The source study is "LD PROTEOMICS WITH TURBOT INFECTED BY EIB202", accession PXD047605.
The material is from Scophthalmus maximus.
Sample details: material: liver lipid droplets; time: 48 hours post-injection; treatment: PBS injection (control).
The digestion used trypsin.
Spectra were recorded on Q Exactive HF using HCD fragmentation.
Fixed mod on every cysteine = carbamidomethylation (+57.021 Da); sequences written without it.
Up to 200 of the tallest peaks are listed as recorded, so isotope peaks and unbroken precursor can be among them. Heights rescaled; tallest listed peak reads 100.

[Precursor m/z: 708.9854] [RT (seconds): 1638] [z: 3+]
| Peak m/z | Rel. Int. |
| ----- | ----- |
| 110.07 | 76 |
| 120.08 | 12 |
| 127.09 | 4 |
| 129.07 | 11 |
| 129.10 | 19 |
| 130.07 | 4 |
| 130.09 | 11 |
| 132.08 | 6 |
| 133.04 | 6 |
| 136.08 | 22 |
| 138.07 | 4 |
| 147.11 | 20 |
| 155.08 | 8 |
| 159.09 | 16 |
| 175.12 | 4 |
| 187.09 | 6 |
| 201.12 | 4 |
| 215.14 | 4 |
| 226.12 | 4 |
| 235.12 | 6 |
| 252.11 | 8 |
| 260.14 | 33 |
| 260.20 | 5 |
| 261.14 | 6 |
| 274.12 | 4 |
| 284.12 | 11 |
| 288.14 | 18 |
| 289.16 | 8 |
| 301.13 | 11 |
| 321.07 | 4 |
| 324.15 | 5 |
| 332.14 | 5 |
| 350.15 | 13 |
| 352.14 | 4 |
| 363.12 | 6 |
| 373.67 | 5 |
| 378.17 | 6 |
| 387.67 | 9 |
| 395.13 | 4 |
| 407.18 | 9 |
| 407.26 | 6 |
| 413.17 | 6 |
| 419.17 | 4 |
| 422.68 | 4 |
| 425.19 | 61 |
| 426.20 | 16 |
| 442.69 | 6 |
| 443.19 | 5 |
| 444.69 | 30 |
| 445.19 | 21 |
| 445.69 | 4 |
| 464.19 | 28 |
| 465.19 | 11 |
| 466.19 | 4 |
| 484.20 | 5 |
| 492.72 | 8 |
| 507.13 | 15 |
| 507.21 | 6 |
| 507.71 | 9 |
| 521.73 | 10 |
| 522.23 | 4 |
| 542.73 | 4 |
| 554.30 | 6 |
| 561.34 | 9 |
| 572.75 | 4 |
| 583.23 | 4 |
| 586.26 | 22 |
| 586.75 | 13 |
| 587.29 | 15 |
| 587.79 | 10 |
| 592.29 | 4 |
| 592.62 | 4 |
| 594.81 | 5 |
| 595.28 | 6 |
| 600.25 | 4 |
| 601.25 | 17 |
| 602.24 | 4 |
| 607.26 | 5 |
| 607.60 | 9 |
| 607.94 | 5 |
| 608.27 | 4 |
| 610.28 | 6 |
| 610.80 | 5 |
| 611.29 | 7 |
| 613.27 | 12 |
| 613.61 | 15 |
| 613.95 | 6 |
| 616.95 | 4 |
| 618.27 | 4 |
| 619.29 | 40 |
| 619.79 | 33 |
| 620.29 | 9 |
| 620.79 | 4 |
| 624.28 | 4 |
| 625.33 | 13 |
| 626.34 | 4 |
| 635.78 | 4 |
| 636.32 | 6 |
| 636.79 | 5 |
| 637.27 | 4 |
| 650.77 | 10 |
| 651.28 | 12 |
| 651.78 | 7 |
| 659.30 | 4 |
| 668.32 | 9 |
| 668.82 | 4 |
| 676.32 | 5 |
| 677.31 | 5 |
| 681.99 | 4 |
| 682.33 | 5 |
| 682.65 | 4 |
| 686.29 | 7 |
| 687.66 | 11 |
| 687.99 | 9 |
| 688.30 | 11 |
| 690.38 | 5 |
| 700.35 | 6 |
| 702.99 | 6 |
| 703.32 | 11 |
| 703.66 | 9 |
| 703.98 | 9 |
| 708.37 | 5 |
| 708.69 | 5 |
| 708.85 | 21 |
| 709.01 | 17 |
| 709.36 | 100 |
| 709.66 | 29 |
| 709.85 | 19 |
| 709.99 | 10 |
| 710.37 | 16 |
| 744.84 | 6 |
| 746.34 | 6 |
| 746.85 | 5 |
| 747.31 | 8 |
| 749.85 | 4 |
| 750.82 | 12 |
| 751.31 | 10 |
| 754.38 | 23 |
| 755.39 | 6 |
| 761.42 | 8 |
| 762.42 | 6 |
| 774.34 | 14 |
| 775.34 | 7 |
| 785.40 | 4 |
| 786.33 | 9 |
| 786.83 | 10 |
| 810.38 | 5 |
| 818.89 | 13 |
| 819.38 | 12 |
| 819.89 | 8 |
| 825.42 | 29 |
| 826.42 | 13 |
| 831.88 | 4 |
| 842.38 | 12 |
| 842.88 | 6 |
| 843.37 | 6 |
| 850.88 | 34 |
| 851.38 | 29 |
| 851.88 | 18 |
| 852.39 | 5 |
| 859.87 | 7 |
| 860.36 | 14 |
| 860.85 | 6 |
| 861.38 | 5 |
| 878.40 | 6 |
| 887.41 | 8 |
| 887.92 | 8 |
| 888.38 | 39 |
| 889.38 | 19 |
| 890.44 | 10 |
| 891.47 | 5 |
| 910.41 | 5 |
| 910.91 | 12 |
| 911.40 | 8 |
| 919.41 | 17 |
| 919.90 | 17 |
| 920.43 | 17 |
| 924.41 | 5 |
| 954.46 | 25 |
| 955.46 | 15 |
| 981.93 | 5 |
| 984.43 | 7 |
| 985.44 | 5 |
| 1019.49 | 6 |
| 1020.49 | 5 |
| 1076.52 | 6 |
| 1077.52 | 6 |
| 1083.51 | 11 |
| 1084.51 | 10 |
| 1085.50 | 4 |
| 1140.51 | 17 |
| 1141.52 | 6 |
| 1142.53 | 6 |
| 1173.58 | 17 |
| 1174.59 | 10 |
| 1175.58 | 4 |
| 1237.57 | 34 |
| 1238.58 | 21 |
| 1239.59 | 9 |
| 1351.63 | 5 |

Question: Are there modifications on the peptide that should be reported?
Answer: Yes, this peptide carries oxidation on M15.

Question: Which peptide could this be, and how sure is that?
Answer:
  TWHPDHNPGEEAEAM[Oxidation]FIK (secure)

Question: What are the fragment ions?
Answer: 110.07 -> immonium H; 120.08 -> immonium F; 127.09 -> internal-PG-CO; 129.10 -> y1-H2O; 130.09 -> y1-NH3; 147.11 -> y1; 155.08 -> internal-PG; 159.09 -> immonium W; 235.12 -> internal-HP; 252.11 -> internal-HN; 260.14 -> a2; 260.20 -> y2; 261.14 -> a2 13C; 284.12 -> internal-PGE; 288.14 -> b2; 324.15 -> internal-WH; 350.15 -> internal-HPD; 387.67 -> b6^2; 407.18 -> b3-H2O; 407.26 -> y3; 413.17 -> internal-PGEE; 425.19 -> b3; 426.20 -> b3 13C; 444.69 -> b7^2; 445.19 -> b7^2 13C; 445.69 -> b7^2 13C2; 464.19 -> internal-PDHN; 484.20 -> b8-H2O^2; 521.73 -> b9^2; 522.23 -> b9^2 13C; 554.30 -> y4; 561.34 -> y5-CH4SO; 586.26 -> b10^2; 586.75 -> b10^2 13C; 587.29 -> y11-CH4SO^2; 587.79 -> y11-CH4SO^2 13C; 610.28 -> y11-H2O^2; 613.27 -> y16^3; 613.61 -> y16^3 13C; 613.95 -> y16^3 13C2; 619.29 -> y11^2; 619.79 -> y11^2 13C; 620.29 -> y11^2 13C2; 620.79 -> y11^2 13C3; 625.33 -> y5; 626.34 -> y5 13C; 637.27 -> b5; 650.77 -> b11^2; 651.28 -> b11^2 13C; 651.78 -> b11^2 13C2; 676.32 -> y12^2; 686.29 -> b12^2; 687.66 -> precursor-CH4SO^3; 687.99 -> precursor-CH4SO^3 13C; 690.38 -> y6-CH4SO; 702.99 -> precursor-H2O^3; 703.32 -> precursor-NH3^3; 703.66 -> precursor-NH3^3 13C; 744.84 -> y13^2; 746.34 -> a6; 750.82 -> b13^2; 751.31 -> b13^2 13C; 754.38 -> y6; 755.39 -> y6 13C; 761.42 -> y7-CH4SO; 774.34 -> b6; 775.34 -> b6 13C; 786.33 -> b14^2; 786.83 -> b14^2 13C; 818.89 -> y15-CH4SO^2; 819.38 -> y15-CH4SO^2 13C; 819.89 -> y15-CH4SO^2 13C2; 825.42 -> y7; 826.42 -> y7 13C; 842.38 -> y15-NH3^2; 842.88 -> y15-NH3^2 13C; 850.88 -> y15^2; 851.38 -> y15^2 13C; 851.88 -> y15^2 13C2; 852.39 -> y15^2 13C3; 887.41 -> y16-CH4SO^2; 888.38 -> b7; 889.38 -> b7 13C; 910.41 -> y16-H2O^2; 910.91 -> y16-NH3^2; 911.40 -> y16-NH3^2 13C; 919.41 -> y16^2; 919.90 -> y16^2 13C; 954.46 -> y8; 955.46 -> y8 13C; 1076.52 -> y10-CH4SO; 1077.52 -> y10-CH4SO 13C; 1083.51 -> y9; 1084.51 -> y9 13C; 1173.58 -> y11-CH4SO; 1174.59 -> y11-CH4SO 13C; 1237.57 -> y11; 1238.58 -> y11 13C; 1239.59 -> y11 13C2; 1351.63 -> y12